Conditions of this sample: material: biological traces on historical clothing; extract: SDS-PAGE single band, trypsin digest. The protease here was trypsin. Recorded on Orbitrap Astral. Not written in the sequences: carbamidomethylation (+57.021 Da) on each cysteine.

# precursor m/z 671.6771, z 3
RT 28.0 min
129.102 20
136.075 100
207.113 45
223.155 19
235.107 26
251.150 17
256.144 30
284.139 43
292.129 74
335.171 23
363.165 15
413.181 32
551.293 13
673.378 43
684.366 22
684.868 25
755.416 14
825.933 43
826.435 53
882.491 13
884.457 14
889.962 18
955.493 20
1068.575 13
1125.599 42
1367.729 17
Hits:
  YAGAPWELGLAETHQTLR (99%)
Error: -1.0 ppm; Intensity explained: 84%; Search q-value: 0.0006; Order not fixed by the main ion series: Y1-A2, P5-W6, E7-L8, T13-R18
Peak annotations: 136.075 is imm. Y | 207.113 is a2 | 235.107 is b2 | 256.144 is internal-PW-CO | 284.139 is internal-PW | 292.129 is b3 | 335.171 is a4 | 363.165 is b4 | 413.181 is internal-PWE | 684.366 is y12++ | 684.868 is y12++ iso1 | 755.416 is y6 | 825.933 is y14++ | 826.435 is y14++ iso1 | 884.457 is y7 | 889.962 is y16++ | 955.493 is y8 | 1068.575 is y9 | 1125.599 is y10 | 1367.729 is y12